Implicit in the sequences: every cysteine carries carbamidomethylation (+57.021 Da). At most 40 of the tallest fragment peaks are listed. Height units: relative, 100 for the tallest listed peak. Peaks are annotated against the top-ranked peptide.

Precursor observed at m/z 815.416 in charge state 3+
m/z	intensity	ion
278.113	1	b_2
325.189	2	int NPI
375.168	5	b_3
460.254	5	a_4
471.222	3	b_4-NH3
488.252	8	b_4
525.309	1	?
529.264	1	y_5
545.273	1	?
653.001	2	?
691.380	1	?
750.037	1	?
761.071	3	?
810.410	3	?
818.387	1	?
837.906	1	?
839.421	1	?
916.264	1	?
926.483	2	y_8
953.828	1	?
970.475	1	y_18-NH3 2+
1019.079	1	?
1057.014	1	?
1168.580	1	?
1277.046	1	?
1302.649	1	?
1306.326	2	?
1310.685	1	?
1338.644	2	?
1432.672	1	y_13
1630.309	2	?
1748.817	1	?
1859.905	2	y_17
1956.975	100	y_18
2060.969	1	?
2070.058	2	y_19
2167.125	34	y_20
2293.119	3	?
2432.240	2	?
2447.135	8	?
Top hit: YNPIPSVQLMGNGFHFLAGEPR, 90%
Modified residues: none; Calculated mass: 2443.2107 Da; Intensity explained: 78%; Bonds covered: 7 of 21; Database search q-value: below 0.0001; Protein: Complement component C6 (C6, P13671); Species: Homo sapiens; Measured neutral mass: 2443.226 Da; Order not shown by the fragments: Y1-N2, S6-L9, M10-F14, H15-L17, A18-R22

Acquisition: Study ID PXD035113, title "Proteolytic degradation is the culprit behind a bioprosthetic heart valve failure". Sample organism: Homo sapiens. The protease here was trypsin. Instrument | maXis.